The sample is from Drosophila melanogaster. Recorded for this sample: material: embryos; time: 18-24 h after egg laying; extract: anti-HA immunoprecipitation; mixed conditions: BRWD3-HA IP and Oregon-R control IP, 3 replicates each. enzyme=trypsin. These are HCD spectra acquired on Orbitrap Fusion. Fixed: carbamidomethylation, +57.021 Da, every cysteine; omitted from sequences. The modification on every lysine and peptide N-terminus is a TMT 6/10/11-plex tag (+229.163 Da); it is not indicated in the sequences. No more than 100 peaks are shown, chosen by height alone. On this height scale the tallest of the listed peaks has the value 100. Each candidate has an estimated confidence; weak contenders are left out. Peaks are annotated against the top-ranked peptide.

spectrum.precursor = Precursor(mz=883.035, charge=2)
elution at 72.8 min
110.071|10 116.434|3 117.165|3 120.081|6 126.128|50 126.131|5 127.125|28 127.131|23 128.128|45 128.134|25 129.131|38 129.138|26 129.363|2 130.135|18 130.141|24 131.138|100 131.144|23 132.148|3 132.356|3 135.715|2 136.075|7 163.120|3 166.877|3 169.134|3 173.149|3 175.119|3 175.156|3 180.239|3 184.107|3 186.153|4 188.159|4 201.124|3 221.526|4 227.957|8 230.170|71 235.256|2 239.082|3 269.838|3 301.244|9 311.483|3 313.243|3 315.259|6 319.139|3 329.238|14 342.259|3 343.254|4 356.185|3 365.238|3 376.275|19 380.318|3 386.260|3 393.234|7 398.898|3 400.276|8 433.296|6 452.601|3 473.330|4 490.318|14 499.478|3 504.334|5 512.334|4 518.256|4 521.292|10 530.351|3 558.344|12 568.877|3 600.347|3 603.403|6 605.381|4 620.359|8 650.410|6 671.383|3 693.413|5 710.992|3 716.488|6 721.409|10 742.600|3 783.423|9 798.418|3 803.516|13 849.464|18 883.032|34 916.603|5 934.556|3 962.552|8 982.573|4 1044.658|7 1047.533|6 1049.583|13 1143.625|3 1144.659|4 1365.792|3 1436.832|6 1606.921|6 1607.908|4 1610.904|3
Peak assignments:
m/z 376.275: y1
m/z 490.318: y2
m/z 603.403: y3
m/z 716.488: y4
m/z 803.516: y5
m/z 916.603: y6
m/z 1044.658: y7
m/z 1365.792: y10
m/z 1436.832: y11
m/z 329.238: b1
m/z 400.276: b2
m/z 558.344: b4
m/z 721.409: b5
m/z 849.464: b6
m/z 962.552: b7
m/z 1049.583: b8
m/z 1144.659: b9-H2O
m/z 301.244: a1
m/z 530.351: a4
m/z 693.413: a5
m/z 934.556: a7
m/z 883.032: parent++
m/z 136.075: imm Y
m/z 230.170: intact tag
m/z 126.128: reporter ion
m/z 126.131: reporter ion
m/z 127.125: reporter ion
m/z 127.131: reporter ion
m/z 128.128: reporter ion
m/z 128.134: reporter ion
m/z 129.131: reporter ion
m/z 129.138: reporter ion
m/z 130.135: reporter ion
m/z 130.141: reporter ion
m/z 131.138: reporter ion
m/z 131.144: reporter ion
m/z 132.148: reporter ion 13C
Match: VAGTYQISLLNK (0.99)
Modified residues: only the fixed ones; Elemental formula: C75[13C]8H139N17[15N]2O22; Backbone bonds with an ion: 10 of 11; Source protein: Protein jagunal (jagn, Q7K1V5); Protein positions: 23-34; Taxon: Drosophila melanogaster; Residues the ladder does not order: G3-T4